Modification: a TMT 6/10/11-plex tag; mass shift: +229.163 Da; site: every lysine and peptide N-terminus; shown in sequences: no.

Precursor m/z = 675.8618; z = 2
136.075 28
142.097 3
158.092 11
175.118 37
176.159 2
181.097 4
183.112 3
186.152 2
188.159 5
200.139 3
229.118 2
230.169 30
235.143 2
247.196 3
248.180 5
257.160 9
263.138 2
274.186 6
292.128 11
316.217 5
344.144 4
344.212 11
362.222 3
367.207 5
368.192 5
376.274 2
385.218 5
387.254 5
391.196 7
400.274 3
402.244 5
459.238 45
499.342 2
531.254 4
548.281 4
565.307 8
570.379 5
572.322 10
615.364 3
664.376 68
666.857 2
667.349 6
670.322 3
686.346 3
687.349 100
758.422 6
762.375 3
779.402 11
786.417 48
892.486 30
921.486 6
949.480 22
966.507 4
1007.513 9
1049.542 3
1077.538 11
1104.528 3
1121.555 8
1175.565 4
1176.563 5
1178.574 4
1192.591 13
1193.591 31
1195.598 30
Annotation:
mz,ion
687.349,b4
664.376,y5
786.417,b5
459.238,b2
175.118,y1
230.169,intact tag
892.486,y7
136.075,imm Y
949.480,b6
344.212,b1
292.128,internal YQ
779.402,y6
158.092,y1-NH3
1077.538,b7
572.322,b3
1007.513,y8
257.160,y2-NH3
565.307,y4
391.196,internal VYQ
667.349,precursor-NH3 2+
921.486,a6
758.422,a5
274.186,y2
316.217,a1
385.218,y3-NH3
402.244,y3
548.281,y4-NH3
344.144,internal DID
670.322,b4-NH3
1049.542,a7
762.375,y6-NH3
666.857,precursor-H2O 2+
263.138,internal VY
235.143,internal VY-CO
229.118,internal DI
Top candidate: NDIDVYQVR (99%)
PTMs: only the fixed ones
Molecular formula: C56[13C]4H96N15[15N]O19
Backbone bonds with an ion: 8 of 8
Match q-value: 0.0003
Protein match: 26S proteasome non-ATPase regulatory subunit 9 (CG9588, Q9VFS8)
Organism: Drosophila melanogaster
Neutral mass: 1349.709 Da
Order not shown by the fragments: none

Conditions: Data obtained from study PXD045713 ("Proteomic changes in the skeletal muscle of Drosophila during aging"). Sample from Drosophila melanogaster. Recorded for this sample: run type: fraction series; strain: w1118; material: thorax (skeletal muscle), male; mixed conditions: age 1 week and 8 weeks; fraction: 4. The proteins underwent trypsin digestion. The peptide ions were fragmented by HCD; the mass spectrometer was Orbitrap Fusion.